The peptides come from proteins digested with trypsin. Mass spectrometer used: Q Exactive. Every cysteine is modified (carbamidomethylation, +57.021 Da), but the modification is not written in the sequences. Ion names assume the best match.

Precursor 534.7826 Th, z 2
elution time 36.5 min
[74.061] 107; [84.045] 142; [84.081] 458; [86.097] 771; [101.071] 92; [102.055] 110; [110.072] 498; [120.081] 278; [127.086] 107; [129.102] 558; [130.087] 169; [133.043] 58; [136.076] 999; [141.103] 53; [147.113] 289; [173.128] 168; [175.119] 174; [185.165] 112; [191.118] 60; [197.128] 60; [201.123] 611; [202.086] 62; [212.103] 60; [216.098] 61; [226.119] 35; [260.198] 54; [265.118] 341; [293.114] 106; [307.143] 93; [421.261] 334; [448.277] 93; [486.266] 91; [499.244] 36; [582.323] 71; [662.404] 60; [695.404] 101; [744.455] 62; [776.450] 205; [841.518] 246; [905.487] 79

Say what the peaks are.
147.11 y1, 260.20 y2, 448.28 y4, 662.40 y6, 776.45 y7, 905.49 y8, 293.11 b2, 129.10 y1-H2O, 130.09 y1-NH3, 265.12 a2, 74.06 imm(T), 84.05 imm(E-H2O), 84.08 imm(K-NH3), 86.10 imm(L/I), 102.06 imm(E), 136.08 imm(Y)

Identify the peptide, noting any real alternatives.
YENTLSTIK
Conf.: 99%
Other contenders: none close

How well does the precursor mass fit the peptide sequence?
The computed m/z is 534.7822; the error is therefore +0.7 ppm.

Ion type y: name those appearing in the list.
y1, y2, y4, y6, y7 and y8.